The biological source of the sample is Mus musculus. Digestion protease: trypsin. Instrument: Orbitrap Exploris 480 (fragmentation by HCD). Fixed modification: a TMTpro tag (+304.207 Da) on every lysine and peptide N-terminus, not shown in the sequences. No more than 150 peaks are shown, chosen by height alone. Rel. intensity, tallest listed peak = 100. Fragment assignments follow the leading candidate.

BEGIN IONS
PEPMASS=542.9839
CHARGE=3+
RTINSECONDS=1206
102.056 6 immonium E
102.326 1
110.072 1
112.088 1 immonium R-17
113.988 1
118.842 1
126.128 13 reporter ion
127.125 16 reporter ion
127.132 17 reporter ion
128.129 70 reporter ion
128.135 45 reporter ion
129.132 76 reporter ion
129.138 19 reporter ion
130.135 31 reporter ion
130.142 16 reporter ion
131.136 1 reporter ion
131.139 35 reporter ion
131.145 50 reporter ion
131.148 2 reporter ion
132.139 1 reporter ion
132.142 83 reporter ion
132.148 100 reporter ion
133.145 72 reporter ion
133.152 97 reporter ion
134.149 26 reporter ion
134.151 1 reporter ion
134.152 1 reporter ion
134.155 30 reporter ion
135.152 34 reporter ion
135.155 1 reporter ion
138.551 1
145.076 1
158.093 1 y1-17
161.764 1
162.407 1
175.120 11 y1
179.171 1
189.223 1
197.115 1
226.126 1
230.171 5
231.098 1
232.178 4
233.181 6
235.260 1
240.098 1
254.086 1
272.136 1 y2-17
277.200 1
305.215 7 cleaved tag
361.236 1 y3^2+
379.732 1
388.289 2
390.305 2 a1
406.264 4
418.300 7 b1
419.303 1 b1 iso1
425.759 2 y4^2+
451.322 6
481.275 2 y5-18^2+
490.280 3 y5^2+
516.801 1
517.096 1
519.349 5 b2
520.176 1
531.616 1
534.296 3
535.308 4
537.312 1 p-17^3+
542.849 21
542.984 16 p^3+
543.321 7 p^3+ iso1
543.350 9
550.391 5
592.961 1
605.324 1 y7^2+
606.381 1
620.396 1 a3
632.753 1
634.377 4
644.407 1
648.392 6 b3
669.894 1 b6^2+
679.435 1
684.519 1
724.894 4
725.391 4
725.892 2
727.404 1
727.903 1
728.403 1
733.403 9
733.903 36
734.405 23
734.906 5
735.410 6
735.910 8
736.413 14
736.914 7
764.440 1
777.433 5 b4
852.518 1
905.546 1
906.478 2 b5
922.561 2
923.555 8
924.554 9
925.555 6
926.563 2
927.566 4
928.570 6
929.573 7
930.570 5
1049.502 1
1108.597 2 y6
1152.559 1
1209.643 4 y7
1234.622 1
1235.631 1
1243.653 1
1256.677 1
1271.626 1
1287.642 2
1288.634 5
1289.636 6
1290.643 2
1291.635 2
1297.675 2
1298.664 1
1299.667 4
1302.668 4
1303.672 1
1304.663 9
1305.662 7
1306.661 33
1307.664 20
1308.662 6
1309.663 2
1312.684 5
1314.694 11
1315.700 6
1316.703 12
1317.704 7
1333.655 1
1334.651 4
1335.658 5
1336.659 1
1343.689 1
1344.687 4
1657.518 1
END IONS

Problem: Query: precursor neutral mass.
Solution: Subtract 1.00728 from the m/z and multiply the result by 3: 1625.930 Da.

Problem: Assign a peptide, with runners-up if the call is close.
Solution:
1. LTEEEKNR: 0.99

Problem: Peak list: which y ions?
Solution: y1, y3, y4, y5, y6 and y7.

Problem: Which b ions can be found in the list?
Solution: b1, b2, b3, b4, b5 and b6.

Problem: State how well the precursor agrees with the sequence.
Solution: A theoretical m/z of 542.9817 puts the error at +4.0 ppm.